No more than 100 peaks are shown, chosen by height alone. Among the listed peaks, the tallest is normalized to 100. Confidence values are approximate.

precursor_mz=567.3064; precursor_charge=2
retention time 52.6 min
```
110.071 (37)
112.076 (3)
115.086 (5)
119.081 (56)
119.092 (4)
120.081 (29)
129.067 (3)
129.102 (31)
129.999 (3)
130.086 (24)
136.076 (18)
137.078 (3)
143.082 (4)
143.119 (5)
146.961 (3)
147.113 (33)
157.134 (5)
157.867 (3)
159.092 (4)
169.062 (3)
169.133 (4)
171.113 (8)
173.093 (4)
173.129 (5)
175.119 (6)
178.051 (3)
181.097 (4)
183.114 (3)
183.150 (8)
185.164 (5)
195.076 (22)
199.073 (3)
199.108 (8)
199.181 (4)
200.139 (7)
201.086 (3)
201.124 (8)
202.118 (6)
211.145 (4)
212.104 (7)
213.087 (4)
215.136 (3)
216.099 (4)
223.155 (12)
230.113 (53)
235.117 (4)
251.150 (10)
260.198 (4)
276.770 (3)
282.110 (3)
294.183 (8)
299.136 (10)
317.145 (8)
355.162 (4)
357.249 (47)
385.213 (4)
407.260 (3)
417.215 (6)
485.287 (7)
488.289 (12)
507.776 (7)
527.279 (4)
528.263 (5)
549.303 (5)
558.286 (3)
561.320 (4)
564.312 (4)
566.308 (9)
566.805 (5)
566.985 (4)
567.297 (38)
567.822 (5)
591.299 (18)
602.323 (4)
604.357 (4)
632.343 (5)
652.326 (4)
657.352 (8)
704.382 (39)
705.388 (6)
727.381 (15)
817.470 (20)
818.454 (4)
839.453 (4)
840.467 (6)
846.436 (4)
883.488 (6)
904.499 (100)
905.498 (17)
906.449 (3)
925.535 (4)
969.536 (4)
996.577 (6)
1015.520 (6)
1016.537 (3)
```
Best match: TQSILCMPIK [99%]
PTMs: none
Molecular formula: C49H88N12O14S2
Bond coverage: 8 of 9
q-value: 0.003
Precursor neutral mass: 1132.598 Da
What each peak is:
129.102  y(1)-H2O+
130.086  y(1)-NH3+
147.113  y(1)+
173.129  internal SI-CO
183.114  internal SI-H2O
183.150  internal PI-CO
201.124  internal SI
202.118  a(2)+
211.145  internal PI
212.104  b(2)-H2O+
213.087  b(2)-NH3+
216.099  internal QS
230.113  b(2)+
260.198  y(2)+
299.136  b(3)-H2O+
317.145  b(3)+
357.249  y(3)+
417.215  internal SILC
488.289  y(4)+
507.776  y(9)-H2O++
591.299  y(5)+
704.382  y(6)+
705.388  y(6)+ isotope
817.470  y(7)+
904.499  y(8)+
905.498  y(8)+ isotope

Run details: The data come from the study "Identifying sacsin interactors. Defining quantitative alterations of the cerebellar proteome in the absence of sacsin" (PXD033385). The study's record names Homo sapiens and Mus musculus. Conditions of this sample: strain: C57BL/6; material: cerebellum; genotype: wild type; extract: whole tissue lysate (8 M urea); method: Orbitrap Exploris 480. Proteins were digested with trypsin. The experiment used HCD for fragmentation.